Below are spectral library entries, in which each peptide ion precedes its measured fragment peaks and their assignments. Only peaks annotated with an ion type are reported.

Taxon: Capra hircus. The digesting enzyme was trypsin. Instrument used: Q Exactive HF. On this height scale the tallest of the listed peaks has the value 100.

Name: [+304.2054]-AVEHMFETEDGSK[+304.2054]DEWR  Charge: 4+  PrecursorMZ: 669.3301
[102.055, 8] E immonium; [104.053, 8] M immonium;
[110.071, 100] H immonium; [112.087, 3] R-NH3 immonium;
[159.090, 3] W immonium; [175.119, 10] y1;
[249.096, 3] internal-EH-H2O; [249.125, 6] internal-FE-CO;
[267.108, 4] internal-EH; [269.106, 2] internal-HM;
[277.118, 6] internal-FE; [305.210, 7] cleaved tag;
[361.199, 10] y2; [371.212, 25] b4++;
[376.246, 27] b1; [436.729, 3] b5++;
[447.322, 5] a2; [475.314, 14] b2;
[490.242, 9] y3; [576.372, 7] a3;
[591.314, 8] y7++; [591.820, 10] y7++ M+1;
[604.358, 42] b3; [723.418, 4] b4-H2O;
[741.414, 4] b4; [828.410, 3] y11++
Match confidence: 0.99

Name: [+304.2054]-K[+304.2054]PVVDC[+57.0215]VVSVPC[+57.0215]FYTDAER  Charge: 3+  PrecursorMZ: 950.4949
[133.043, 15] C(cam) immonium; [169.134, 12] internal-PV-CO;
[175.119, 39] y1; [197.129, 18] internal-PV;
[230.096, 13] internal-PC[+57.0215]-CO; [258.091, 35] internal-PC[+57.0215];
[276.065, 6] internal-DC[+57.0215]; [296.197, 8] internal-PVV;
[369.256, 89] b1++; [375.198, 69] y3;
[405.161, 21] internal-PC[+57.0215]F; [411.224, 17] internal-PVVD;
[417.785, 9] b2++; [467.317, 48] b3++;
[490.229, 7] y4; [516.853, 23] b4++;
[568.222, 8] internal-PC[+57.0215]FY; [571.254, 10] internal-PVVDC[+57.0215];
[574.365, 91] b5++; [591.276, 11] y5;
[654.380, 76] b6++; [703.909, 20] b7++;
[709.510, 10] a1; [737.505, 85] b1;
[753.453, 9] b8++; [754.339, 14] y6;
[787.958, 17] b9-H2O++; [901.406, 18] y7;
[933.635, 7] b3; [1061.431, 14] y8;
[1141.472, 9] y9-NH3; [1147.731, 7] b5;
[1158.491, 100] y9; [1344.592, 31] y11;
[1443.643, 17] y12
Match confidence: 0.99

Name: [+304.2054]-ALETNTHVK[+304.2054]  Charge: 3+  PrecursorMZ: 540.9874
[110.071, 100] H immonium; [239.113, 8] internal-TH;
[344.227, 8] y3++; [376.247, 27] b1;
[451.314, 35] y1; [489.334, 10] b2;
[550.385, 23] y2; [618.368, 10] b3;
[833.465, 8] b5
Match confidence: 0.99